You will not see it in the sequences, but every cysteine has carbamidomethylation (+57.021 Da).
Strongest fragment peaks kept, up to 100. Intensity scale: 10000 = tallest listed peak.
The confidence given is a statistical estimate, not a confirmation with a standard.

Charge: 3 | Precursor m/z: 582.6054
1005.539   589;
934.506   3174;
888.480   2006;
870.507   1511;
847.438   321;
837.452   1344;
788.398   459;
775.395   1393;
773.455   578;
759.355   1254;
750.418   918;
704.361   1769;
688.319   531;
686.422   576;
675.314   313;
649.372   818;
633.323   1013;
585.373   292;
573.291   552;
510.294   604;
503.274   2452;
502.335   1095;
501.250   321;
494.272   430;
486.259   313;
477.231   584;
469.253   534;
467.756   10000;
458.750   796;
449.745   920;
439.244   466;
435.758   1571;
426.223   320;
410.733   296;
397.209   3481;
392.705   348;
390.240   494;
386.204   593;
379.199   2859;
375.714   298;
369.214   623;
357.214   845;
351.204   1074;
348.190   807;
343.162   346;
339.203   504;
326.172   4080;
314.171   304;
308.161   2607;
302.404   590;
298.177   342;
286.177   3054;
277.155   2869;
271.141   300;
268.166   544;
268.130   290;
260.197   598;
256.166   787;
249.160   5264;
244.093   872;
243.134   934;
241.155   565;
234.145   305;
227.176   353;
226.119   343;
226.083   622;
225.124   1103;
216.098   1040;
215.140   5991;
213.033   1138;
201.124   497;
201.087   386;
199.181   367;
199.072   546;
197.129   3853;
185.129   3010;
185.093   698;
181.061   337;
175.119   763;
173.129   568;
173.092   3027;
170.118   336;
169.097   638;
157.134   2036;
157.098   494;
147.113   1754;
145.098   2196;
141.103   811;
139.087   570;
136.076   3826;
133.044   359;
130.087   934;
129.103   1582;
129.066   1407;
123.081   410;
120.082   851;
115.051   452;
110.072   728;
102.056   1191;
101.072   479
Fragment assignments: [(175.119, "y1"), (426.223, "y3"), (573.291, "y4"), (688.319, "y5"), (759.355, "y6"), (501.250, "y7++"), (244.093, "b2"), (343.162, "b3"), (226.083, "b2-H2O"), (216.098, "a2"), (102.056, "imm(E)"), (110.072, "imm(H)"), (120.082, "imm(F)"), (133.044, "imm(C(cam))")]
Candidates, best first:
1. NEVECLK(gg)ADFNHR (confidence 90%)
Formula: C72H112N24O25S
Calculated mass: 1744.7951 Da
Precursor mass error: -0.4 ppm
Neutral mass: 1744.794 Da
Order taken from the database: N1-E2, E4-L6, N11-H12

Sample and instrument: The sample analysed here came from Homo sapiens. Sample conditions: strain: U2OS; material: cells; treatment: MG132 (proteasome inhibitor); dose: 10 µM; time: 4 h; medium: DMEM with 10% fetal bovine serum; extract: diGly (K-ε-GG) antibody enrichment; fraction: pool P1. Peptides were generated by digestion with trypsin. The mass spectrometer used was Q Exactive, with HCD as the fragmentation method.